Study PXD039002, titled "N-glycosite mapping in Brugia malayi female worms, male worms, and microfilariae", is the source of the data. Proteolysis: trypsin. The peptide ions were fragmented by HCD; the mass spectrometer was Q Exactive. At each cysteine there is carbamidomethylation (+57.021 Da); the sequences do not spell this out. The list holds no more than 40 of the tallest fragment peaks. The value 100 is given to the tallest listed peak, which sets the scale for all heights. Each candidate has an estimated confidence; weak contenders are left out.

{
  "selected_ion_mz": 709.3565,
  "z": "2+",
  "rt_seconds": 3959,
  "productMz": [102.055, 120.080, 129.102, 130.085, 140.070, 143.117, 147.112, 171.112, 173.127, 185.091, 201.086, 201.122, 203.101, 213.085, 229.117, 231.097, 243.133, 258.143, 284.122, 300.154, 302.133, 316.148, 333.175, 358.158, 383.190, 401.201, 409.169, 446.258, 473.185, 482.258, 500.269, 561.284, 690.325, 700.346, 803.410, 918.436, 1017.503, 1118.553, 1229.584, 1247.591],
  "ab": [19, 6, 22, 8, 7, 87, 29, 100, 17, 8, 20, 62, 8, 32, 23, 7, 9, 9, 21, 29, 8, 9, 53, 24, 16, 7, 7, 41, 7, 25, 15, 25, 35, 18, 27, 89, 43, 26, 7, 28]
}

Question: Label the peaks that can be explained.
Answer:
147.112	y_1 +K
333.175	y_3 +GE
446.258	y_4 +I
561.284	y_5 +D
690.325	y_6 +E
803.410	y_7 +L
918.436	y_8 +D
1017.503	y_9 +V
1118.553	y_10 +T
1247.591	y_11 +E
171.112	b_2 +VA
300.154	b_3 +E
401.201	b_4 +T
500.269	b_5 +V
129.102	y_1-H2O
130.085	y_1-NH3
258.143	y_2-H2O
316.148	y_3-NH3
1229.584	y_11-H2O
383.190	b_4-H2O
482.258	b_5-H2O
143.117	a_2
700.346	p-H2O²⁺
173.127	int. TV-CO
201.086	int. AE
201.122	int. TV
203.101	int. ET-CO
213.085	int. ET-H2O
229.117	int. DL
231.097	int. ET
243.133	int. LE
284.122	int. AET-H2O
302.133	int. AET
358.158	int. DLE
473.185	int. DLED
102.055	imm(E)

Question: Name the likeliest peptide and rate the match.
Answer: VAETVDLEDIGEK
Certainty: 0.99
Other contenders: n/a

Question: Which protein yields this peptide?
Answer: Bm6130 (bma-cisd-1, A0A0H5S7X8), residues 63 to 75 (not unique: other genes encoding it, 1).